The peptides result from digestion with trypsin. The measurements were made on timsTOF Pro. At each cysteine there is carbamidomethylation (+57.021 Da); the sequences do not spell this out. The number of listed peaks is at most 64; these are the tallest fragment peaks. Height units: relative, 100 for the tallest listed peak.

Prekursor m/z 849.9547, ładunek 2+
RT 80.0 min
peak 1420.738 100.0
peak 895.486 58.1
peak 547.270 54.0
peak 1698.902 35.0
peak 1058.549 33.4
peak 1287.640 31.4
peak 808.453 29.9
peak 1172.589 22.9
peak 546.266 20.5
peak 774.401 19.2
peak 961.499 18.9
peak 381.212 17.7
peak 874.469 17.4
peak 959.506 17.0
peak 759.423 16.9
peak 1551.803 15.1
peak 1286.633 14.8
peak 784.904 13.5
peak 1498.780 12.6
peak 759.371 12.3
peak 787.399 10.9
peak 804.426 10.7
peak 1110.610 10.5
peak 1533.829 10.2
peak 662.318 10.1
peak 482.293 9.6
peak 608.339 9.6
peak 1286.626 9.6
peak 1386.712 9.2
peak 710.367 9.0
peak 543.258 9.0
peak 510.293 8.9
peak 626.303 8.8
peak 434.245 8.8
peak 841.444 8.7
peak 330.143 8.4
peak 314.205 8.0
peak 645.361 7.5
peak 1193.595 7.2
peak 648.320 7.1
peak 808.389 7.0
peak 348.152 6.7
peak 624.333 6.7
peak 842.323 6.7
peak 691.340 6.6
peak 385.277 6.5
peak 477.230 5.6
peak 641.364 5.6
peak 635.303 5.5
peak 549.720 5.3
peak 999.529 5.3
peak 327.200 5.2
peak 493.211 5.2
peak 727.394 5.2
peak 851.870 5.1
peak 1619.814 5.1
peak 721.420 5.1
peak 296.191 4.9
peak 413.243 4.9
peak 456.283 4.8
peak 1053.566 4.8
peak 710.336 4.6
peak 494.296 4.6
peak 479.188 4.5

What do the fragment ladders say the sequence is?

The neutral mass of the precursor (m/z 849.9547, 2+) is 1697.895 Da.

y series from the C-terminal end, starting value H2O + H+ (19.018):
y 381.212: +362.194 = residues left unassigned
y 494.296: +113.084 = L/I
y 608.339: +114.043 = N
y 721.420: +113.081 = L/I
y 808.453: +87.033 = S
y 895.486: +87.033 = S
y 1058.549: +163.063 = Y
y 1172.589: +114.040 = N
y 1286.633: +114.044 = N
y 1498.780: +212.147 = a gap consistent with L/I + V
Subtract the last y ion from the whole peptide (MH+): 200.12 = a gap consistent with L/I + S, or T + V

We read the b series from the N-terminus, starting from a proton (1.007):
b 314.205: +313.198 = residues left unassigned
b 641.364: +327.159 = residues left unassigned
b 804.426: +163.062 = Y

Across the two ladders, b 314.205 to the complement of y 1498.780: 113.08 = L/I
Across the two ladders, b 314.205 to the complement of y 1286.633: 99.07 = V

These singly charged ions give only part of the sequence: [200.12 Da]LVNNYSSLNL[362.194 Da]. L stands for leucine or isoleucine, which have the same mass.

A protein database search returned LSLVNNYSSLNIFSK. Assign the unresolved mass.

Gap 200.12 -> LS (200.116)
Gap 362.194 -> FSK (362.195)
Whole peptide: calculated 1697.899 Da, measured 1697.895.

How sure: 99%
What each peak is:
y8 895.486
precursor 1698.902
y9 1058.549
y7 808.453
y10 1172.589
y3 381.212
y11 1286.633
y14-NH3^2 784.904
y13 1498.780
b7-NH3 787.399
b7 804.426
y5 608.339
b5-NH3 510.293
precursor-NH3^2 841.444
b3 314.205
b6-NH3 624.333
b6 641.364
y11-NH3^2 635.303
int LVN 327.200
y6 721.420
y4 494.296
int NNYS 479.188